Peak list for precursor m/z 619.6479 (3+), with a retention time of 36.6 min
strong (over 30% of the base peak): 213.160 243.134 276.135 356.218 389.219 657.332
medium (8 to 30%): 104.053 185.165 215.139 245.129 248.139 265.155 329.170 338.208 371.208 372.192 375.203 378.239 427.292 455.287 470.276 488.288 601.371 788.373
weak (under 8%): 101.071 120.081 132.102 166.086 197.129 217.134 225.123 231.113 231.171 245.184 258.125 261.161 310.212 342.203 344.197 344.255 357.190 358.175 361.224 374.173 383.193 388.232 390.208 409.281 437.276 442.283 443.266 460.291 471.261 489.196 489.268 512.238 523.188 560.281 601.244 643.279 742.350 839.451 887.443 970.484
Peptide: ITLPEGVEMVMPGDNVR, strong
Modifications: none; Error: +2.5 ppm; Intensity explained: 17%; Backbone bonds with an ion: 7 of 16; Observed mass: 1855.922 Da; Peptide ends: one end was not made by the enzyme
Ions assigned: 104.053 immonium M; 197.129 b2-18; 215.139 b2; 310.212 b3-18; 329.170 y6^2+; 371.208 y3-17; 388.232 y3; 560.281 y5; 657.332 y6; 788.373 y7; 839.451 b8; 887.443 y8; 970.484 b9

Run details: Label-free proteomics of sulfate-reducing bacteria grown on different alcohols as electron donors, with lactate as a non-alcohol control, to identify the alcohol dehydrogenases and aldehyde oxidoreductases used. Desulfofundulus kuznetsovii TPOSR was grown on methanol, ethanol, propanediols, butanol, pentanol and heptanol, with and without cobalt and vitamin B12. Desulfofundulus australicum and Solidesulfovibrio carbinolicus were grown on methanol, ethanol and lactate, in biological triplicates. Experimental condition: organism: Desulfofundulus kuznetsovii; strain: TPOSR; material: cells; genotype: wild type; treatment: electron donor: lactate (control); dose: 20 mM; time: mid-exponential phase; setting: 55 °C. Protease: trypsin. Instrument = Orbitrap Exploris 480; fragmentation = HCD.